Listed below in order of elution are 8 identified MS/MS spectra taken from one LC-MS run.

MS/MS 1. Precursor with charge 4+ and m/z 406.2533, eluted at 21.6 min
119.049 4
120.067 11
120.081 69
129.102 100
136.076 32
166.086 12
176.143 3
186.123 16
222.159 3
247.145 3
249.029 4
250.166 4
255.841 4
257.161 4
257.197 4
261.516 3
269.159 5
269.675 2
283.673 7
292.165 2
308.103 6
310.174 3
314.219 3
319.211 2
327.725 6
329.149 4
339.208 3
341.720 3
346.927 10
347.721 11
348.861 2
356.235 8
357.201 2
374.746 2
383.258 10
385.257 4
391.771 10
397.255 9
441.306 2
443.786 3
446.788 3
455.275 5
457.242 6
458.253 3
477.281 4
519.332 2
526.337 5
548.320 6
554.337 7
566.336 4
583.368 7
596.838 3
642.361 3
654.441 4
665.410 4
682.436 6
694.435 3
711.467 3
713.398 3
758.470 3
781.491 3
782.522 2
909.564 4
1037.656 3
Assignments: immonium F 120.081, b2²⁺ 129.102, immonium Y 136.076, y1 166.086, int(GK) 186.123, int(AGK) 257.161, b2 257.197, int(KY) 292.165, int(GKK) 314.219, y2 329.149, b6-NH3²⁺ 347.721, b6²⁺ 356.235, y6²⁺ 357.201, int(AGKK) 385.257, b7-NH3²⁺ 397.255, b8-NH3²⁺ 446.788, int(ARVQ) 455.275, y3 457.242, int(GKKY) 477.281, b10²⁺ 519.332, y5 642.361, b6-NH3 694.435, b6 711.467, y6 713.398, b10 1037.656
Top hit: KKARVQVVAGKKYF (99%)

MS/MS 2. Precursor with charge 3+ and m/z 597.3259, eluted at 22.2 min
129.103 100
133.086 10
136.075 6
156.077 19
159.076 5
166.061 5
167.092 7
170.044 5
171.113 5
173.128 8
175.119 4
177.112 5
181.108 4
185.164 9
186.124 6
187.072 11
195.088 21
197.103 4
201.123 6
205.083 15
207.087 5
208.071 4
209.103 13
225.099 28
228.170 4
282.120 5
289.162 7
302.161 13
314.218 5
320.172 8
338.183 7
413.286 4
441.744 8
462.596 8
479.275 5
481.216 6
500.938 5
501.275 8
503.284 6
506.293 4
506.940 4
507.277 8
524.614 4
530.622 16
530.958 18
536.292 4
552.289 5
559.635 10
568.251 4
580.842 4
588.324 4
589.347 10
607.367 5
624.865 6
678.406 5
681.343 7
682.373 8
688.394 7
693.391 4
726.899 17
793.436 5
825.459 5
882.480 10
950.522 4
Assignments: a2 173.128, y2-H2O 187.072, b2 201.123, y2 205.083, int(SHG) 282.120, int(GKK) 314.218, b3-H2O 320.172, b3 338.183, int(GKKV) 413.286, y9²⁺ 441.744, y5 503.284, y16³⁺ 530.622, y16³⁺ isotope 530.958, y17³⁺ 559.635, y7 688.394, y15²⁺ 726.899, y8 825.459, y9 882.480
Top hit: LSHGSAQVKGHGKKVADA (90%)

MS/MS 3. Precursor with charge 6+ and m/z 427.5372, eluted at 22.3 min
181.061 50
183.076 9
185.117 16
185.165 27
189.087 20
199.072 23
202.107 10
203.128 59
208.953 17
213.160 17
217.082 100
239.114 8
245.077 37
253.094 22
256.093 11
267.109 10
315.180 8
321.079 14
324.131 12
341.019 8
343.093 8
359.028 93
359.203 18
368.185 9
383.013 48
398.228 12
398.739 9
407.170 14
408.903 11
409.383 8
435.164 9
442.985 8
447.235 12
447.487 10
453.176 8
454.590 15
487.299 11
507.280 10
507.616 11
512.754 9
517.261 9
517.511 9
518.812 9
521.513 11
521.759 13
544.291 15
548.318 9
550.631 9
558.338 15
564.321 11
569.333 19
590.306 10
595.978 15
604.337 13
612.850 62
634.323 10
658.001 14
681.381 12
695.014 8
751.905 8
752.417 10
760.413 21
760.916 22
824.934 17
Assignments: a2 217.082, b2 245.077, int(ADH) 324.131, y3 359.203, y11³⁺ 408.903, int(EADH) 453.176, y12³⁺ 454.590, y4 487.299, y14³⁺ 507.280, y14³⁺ isotope 507.616, y9²⁺ 518.812, y5 558.338, y10²⁺ 569.333, y16³⁺ 595.978, y11-NH3²⁺ 604.337, y11²⁺ 612.850, y17³⁺ 634.323, y18³⁺ 658.001, y12²⁺ 681.381, y14-NH3²⁺ 751.905, y7 752.417, y14²⁺ 760.413, y14²⁺ isotope 760.916, y15²⁺ 824.934
Top hit: DEAGSEADHEGTHSTKRGHAKSRP (99%)

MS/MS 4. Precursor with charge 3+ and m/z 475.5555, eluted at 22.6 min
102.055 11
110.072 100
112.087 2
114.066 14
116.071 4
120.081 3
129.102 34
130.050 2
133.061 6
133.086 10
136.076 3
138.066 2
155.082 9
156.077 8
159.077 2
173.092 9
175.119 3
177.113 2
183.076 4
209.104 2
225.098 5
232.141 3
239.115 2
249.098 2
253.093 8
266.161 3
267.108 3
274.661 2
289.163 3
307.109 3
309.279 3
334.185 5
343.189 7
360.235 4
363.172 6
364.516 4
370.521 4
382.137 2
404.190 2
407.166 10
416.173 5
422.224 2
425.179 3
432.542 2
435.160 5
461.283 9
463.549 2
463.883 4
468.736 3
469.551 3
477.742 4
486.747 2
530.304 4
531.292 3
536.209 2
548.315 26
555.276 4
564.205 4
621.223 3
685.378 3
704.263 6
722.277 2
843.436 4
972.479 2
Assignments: a1 102.055, immonium H 110.072, immonium R-NH3 112.087, int(GT) 159.077, a2 173.092, b2-H2O 183.076, int(HS) 225.098, y2 232.141, int(TH) 239.115, int(HE-H2O) 249.098, int(DH) 253.093, int(HE) 267.108, y5²⁺ 274.661, y6-H2O²⁺ 334.185, y6²⁺ 343.189, y3 360.235, y10³⁺ 370.521, int(DHE) 382.137, y8²⁺ 422.224, int(HEGT) 425.179, y12³⁺ 432.542, b4-H2O 435.160, y4 461.283, precursor-H2O³⁺ 469.551, y9-H2O²⁺ 477.742, y9²⁺ 486.747, y5-H2O 530.304, y5-NH3 531.292, y5 548.315, y10²⁺ 555.276, b5-H2O 564.205, b6-H2O 621.223, y6 685.378, b7-H2O 722.277, y8 843.436, y9 972.479
Top hit: EADHEGTHSTKRG (99%)

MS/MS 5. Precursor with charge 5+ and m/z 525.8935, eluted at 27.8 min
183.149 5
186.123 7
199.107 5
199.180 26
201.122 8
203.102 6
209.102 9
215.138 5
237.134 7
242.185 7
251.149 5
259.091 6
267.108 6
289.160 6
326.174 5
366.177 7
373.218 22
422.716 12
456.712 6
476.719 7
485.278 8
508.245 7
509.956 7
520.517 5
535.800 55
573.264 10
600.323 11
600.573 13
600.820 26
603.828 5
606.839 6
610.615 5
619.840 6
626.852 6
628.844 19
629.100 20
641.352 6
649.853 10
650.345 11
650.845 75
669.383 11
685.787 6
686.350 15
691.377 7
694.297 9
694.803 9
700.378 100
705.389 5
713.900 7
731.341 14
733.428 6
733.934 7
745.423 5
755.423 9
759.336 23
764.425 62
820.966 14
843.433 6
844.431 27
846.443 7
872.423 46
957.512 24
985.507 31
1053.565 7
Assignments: a2 199.180, int(VT) 201.122, int(LK) 242.185, y6²⁺ 373.218, y13³⁺ 509.956, y9²⁺ 535.800, y10²⁺ 600.323, b5 641.352, y11²⁺ 650.845, y12-H2O²⁺ 691.377, y12²⁺ 700.378, b12²⁺ 713.900, y6 745.423, y13-H2O²⁺ 755.423, y13²⁺ 764.425, y14²⁺ 820.966, y7-NH3 843.433, a8 957.512, b8 985.507, y9-NH3 1053.565
Top hit: IIERETGWLKVTEPLDRERIAT (90%)

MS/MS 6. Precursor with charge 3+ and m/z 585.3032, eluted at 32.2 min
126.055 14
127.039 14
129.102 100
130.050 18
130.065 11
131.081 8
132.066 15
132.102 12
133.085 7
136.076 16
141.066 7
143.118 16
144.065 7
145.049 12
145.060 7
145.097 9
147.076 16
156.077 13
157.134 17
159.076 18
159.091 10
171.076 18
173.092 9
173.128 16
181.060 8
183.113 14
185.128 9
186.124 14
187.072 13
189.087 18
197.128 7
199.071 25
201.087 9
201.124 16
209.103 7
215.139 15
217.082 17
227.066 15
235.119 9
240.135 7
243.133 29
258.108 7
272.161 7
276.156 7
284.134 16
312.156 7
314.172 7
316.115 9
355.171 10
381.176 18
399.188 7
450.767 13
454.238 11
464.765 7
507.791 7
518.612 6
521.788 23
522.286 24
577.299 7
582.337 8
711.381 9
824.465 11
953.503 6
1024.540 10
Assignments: y1-NH3 130.050, y1 147.076, a2 189.087, b2-H2O 199.071, b2 217.082, int(LSA) 272.161, y2 284.134, b3-H2O 312.156, int(AIE) 314.172, y3 355.171, b4-H2O 399.188, y4 454.238, y10²⁺ 577.299, y5 582.337, y6 711.381, y7 824.465, y8 953.503, y9 1024.540
Top hit: ESLSAIEAELEKVAHQ (99%)

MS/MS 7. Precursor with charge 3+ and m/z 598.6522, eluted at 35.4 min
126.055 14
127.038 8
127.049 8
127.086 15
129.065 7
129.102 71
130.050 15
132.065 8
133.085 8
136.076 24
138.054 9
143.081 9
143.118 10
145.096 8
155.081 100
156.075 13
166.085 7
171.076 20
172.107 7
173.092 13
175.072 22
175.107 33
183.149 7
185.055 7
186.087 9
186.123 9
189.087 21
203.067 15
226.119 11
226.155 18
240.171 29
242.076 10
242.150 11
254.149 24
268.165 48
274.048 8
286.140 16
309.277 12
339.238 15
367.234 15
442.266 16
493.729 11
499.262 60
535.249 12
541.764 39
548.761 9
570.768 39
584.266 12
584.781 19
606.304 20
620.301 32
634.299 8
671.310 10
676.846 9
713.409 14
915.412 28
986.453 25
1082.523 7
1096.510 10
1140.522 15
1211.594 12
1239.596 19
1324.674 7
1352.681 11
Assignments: y2 175.107, int(APG) 226.119, int(PGV) 254.149, int(IPG) 268.165, int(PGVI) 367.234, y5 442.266, b9²⁺ 493.729, b11²⁺ 570.768, b12²⁺ 620.301, b13²⁺ 676.846, b8 915.412, b9 986.453, b11 1140.522, a12 1211.594, b12 1239.596, b13 1352.681
Top hit: RKEGEEADAPGVIPGIVG (90%)

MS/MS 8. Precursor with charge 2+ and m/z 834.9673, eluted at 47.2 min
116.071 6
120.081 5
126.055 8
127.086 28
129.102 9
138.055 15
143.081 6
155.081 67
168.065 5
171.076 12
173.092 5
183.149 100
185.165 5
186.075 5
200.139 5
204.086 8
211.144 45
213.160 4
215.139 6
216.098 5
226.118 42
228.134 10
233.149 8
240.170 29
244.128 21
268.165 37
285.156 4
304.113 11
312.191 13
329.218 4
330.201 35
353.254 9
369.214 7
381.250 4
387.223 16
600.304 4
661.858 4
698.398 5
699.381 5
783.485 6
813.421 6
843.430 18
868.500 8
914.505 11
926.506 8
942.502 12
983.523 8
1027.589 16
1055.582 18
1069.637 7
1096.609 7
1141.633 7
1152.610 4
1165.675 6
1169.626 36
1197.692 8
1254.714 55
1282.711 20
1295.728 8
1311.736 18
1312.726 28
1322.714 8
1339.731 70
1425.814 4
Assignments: y2-H2O 215.139, b3-H2O 226.118, y2 233.149, b3 244.128, int(LGP) 268.165, int(NLG) 285.156, y3-H2O 312.191, y3 330.201, y4-H2O 369.214, int(LGPI) 381.250, y4 387.223, b6 600.304, b13-NH3²⁺ 661.858, b8 843.430, a9 914.505, b9 942.502, a10 1027.589, b10 1055.582, y10 1069.637, a11 1141.633, b11 1169.626, y11 1197.692, a12 1254.714, b12 1282.711, a13 1311.736, y12 1312.726, b13-NH3 1322.714, b13 1339.731, y13 1425.814
Top hit: GSVIDQSRVLNLGPIT (99%)

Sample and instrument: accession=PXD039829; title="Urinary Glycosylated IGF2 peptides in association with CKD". Sample source (organism): Homo sapiens. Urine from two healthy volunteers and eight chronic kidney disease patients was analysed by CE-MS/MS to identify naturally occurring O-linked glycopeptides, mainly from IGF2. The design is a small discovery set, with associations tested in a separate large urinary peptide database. Recorded for this sample: material: urine; method: CE-MS/MS, Orbitrap Velos, positive mode, HCD. Digestion protocol: none (no protease).